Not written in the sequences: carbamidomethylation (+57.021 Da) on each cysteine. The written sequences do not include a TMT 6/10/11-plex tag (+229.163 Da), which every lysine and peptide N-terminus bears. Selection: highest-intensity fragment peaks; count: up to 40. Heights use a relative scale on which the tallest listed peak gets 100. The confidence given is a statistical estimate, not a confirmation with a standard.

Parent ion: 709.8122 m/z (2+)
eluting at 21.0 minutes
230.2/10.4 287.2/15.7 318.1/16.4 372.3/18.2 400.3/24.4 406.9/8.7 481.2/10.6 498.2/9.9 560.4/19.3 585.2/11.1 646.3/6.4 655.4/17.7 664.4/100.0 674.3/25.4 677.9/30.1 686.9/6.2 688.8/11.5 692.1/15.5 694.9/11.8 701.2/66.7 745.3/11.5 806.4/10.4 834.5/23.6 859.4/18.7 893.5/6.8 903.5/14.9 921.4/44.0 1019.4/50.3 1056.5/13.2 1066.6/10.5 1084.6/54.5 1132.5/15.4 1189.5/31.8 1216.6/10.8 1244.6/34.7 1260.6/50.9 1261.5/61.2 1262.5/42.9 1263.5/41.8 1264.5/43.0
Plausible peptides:
1) GICNCSYCR - 99%
Error: -0.4 ppm; Matched intensity: 53%; Taxon: Homo sapiens; Measured neutral mass: 1417.610 Da
Assignments:
287.2	b1
318.1	y2-17
372.3	a2
400.3	b2
481.2	y3-17
498.2	y3
560.4	b3
585.2	y4
646.3	a4
674.3	b4
701.2	precursor-18^2+
745.3	y5
806.4	a5
834.5	b5
859.4	y6
893.5	a6
903.5	b6-18
921.4	b6
1019.4	y7
1056.5	a7
1066.6	b7-18
1084.6	b7
1132.5	y8
1216.6	a8
1244.6	b8

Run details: The specimen is from Homo sapiens. The enzyme used for digestion was trypsin. Spectra were recorded on Orbitrap Fusion Lumos using CID fragmentation. Fragments were measured at unit resolution, so match them within 0.5 m/z.